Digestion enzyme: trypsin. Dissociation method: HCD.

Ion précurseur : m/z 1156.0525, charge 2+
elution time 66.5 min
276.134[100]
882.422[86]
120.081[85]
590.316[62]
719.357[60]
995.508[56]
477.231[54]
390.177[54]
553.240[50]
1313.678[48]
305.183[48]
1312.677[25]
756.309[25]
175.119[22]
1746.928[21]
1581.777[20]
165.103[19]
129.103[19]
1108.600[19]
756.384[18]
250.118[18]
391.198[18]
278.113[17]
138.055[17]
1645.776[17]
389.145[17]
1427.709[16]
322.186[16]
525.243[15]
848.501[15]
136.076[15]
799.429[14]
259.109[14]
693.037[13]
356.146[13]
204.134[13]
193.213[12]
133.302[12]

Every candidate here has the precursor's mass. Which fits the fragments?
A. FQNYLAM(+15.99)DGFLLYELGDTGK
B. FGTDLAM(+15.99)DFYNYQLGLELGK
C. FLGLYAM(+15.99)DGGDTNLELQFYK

The answer is A, FQNYLAM(+15.99)DGFLLYELGDTGK.

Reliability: secure
Interpreted peaks: imm. F (120.08), y1-18 (129.10), imm. Y (136.08), y2 (204.13), int NY-28 (250.12), b2-17 (259.11), b2 (276.13), int NY (278.11), y3 (305.18), b3 (390.18), int NYL (391.20), y5 (477.23), a4 (525.24), b4 (553.24), y6 (590.32), y7 (719.36), y8 (882.42), y9 (995.51), y10 (1108.60), y12 (1312.68), y13 (1427.71), y15-64 (1581.78), y15 (1645.78)